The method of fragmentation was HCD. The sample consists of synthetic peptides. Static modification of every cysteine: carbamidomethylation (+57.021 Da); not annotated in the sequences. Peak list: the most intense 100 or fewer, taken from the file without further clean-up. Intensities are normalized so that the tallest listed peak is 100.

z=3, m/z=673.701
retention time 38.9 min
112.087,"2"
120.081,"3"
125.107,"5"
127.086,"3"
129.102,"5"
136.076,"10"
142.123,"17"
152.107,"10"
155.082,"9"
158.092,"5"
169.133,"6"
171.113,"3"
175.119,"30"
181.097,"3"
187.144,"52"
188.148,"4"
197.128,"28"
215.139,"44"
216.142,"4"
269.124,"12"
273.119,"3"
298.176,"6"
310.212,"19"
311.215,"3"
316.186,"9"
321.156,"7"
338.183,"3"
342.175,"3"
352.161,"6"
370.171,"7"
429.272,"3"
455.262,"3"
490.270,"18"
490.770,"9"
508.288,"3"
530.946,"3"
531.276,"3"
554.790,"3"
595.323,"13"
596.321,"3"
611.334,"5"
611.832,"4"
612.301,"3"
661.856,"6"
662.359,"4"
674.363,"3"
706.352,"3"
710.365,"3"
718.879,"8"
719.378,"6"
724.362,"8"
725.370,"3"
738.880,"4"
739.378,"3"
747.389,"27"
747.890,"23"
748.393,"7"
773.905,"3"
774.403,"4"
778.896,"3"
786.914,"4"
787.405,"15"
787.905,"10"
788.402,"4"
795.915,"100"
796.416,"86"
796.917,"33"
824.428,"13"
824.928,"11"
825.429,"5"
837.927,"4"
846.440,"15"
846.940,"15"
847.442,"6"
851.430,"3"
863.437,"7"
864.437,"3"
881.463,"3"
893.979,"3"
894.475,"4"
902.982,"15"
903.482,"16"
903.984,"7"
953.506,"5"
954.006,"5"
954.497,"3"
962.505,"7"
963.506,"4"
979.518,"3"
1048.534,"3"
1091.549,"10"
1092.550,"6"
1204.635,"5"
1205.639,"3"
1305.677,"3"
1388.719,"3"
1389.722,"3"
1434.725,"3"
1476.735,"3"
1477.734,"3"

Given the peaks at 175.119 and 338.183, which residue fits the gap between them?
Delta = 163.064; match: tyrosine (Y) (residue mass 163.063).

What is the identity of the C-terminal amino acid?
Arginine (R).

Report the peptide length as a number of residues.
Its length is 18 residues.

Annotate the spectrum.
  112.087 Imm-R-NH3
  127.086 internal PG-CO
  136.076 Imm-Y
  155.082 internal PG
  158.092 y1-NH3
  171.113 internal GL
  175.119 y1
  187.144 a2
  188.148 a2 13C
  197.128 b2-H2O
  215.139 b2
  216.142 b2 13C
  269.124 internal PGN
  273.119 internal GNT
  298.176 internal TLT-H2O
  310.212 b3-H2O
  311.215 b3-H2O 13C
  316.186 internal TLT
  321.156 y2-NH3
  338.183 y2
  370.171 internal TPGN
  429.272 b4
  490.270 y8²⁺
  490.770 y8²⁺ 13C
  508.288 y4
  554.790 y9²⁺
  595.323 y5
  611.334 y10²⁺
  611.832 y10²⁺ 13C
  612.301 internal PGNTLE
  661.856 y11²⁺
  662.359 y11²⁺ 13C
  706.352 y6-H2O
  710.365 y12-NH3²⁺
  718.879 y12²⁺
  719.378 y12²⁺ 13C
  724.362 y6
  725.370 y6 13C
  738.880 y13-NH3²⁺
  739.378 y13-NH3²⁺ 13C
  747.389 y13²⁺
  747.890 y13²⁺ 13C
  748.393 y13²⁺ 13C2
  786.914 y14-H2O²⁺
  787.405 y14-NH3²⁺
  787.905 y14-NH3²⁺ 13C
  788.402 y14-NH3²⁺ 13C2
  795.915 y14²⁺
  796.416 y14²⁺ 13C
  796.917 y14²⁺ 13C2
  837.927 y15-NH3²⁺
  846.440 y15²⁺
  846.940 y15²⁺ 13C
  847.442 y15²⁺ 13C2
  863.437 y7-NH3
  864.437 y7-NH3 13C
  893.979 y16-H2O²⁺
  894.475 y16-NH3²⁺
  902.982 y16²⁺
  903.482 y16²⁺ 13C
  903.984 y16²⁺ 13C2
  953.506 y17²⁺
  954.006 y17²⁺ 13C
  962.505 y8-NH3
  963.506 y8-NH3 13C
  1091.549 y9-NH3
  1092.550 y9-NH3 13C
  1204.635 y10-NH3
  1205.639 y10-NH3 13C
  1305.677 y11-NH3
  1476.735 y13-NH3
  1477.734 y13-NH3 13C

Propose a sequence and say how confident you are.
LTLTPGNTLEVRESGLYR
Assignment confidence: confident
Also possible: -

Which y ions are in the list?
y1, y2, y4, y5, y6, y8, y9, y10, y11, y12, y13, y14, y15, y16 and y17.

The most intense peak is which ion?
Ion: y14²⁺. m/z: 795.915. Corresponds to the last 14 residues (PGNTLEVRESGLYR), charge 2+.